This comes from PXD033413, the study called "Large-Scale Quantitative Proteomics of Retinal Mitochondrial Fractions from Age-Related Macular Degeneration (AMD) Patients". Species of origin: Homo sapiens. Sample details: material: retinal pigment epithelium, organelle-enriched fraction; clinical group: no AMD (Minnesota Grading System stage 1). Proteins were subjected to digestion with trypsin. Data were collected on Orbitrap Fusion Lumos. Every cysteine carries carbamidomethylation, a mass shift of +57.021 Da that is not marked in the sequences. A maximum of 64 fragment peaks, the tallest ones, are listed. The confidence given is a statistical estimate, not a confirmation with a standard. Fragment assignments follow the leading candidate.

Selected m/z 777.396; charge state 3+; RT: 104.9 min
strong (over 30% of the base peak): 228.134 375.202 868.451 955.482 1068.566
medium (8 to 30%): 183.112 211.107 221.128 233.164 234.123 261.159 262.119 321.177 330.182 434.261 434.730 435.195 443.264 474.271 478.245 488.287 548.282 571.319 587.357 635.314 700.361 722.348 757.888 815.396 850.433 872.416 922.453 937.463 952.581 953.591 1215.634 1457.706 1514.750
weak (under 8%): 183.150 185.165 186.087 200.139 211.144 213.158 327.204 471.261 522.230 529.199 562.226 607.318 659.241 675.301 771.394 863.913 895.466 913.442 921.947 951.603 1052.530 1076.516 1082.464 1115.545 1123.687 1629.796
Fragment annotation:
ion	m/z
y3 +SSK	321.177
y4 +I	434.261
y5 +H	571.319
y6 +E	700.361
y7 +A	771.394
y8 +P	868.451
y8++	434.730
y9 +S	955.482
y9++	478.245
y10 +L	1068.566
y11 +F	1215.634
y15	1514.750
y15++	757.888
y16 +N(deam)	1629.796
y16++	815.396
y17++ +N	872.416
y18++ +V	921.947
b2 +IN	228.134
b3 +F	375.202
b4 +L	488.287
b5 +V	587.357
b11	1115.545
y8-H2O	850.433
y9-H2O	937.463
b2-NH3	211.107
b4-NH3	471.261
b9-NH3	913.442
a2	200.139
int LV-CO	185.165
int GQ	186.087
int LV	213.158
int FL-CO	233.164
int NF-CO	234.123
int FL	261.159
int NF	262.119
int LVN	327.204
int PAEH	435.195
int NFLV	474.271
int PAEHI	548.282
int PAEHIS	635.314
y18++ iso1	922.453
Peptide: INFLVNN(deam)GGGQFLSPAEHISSK, 98%
PTMs: deamidation on N7; Molecular formula: C104H160N28O33; Monoisotopic mass: 2329.1703 Da; Share of listed intensity explained: 81%; Bonds covered: 15 of 21; Protein: Peroxisomal trans-2-enoyl-CoA reductase (PECR, Q9BY49); Protein's organism: Homo sapiens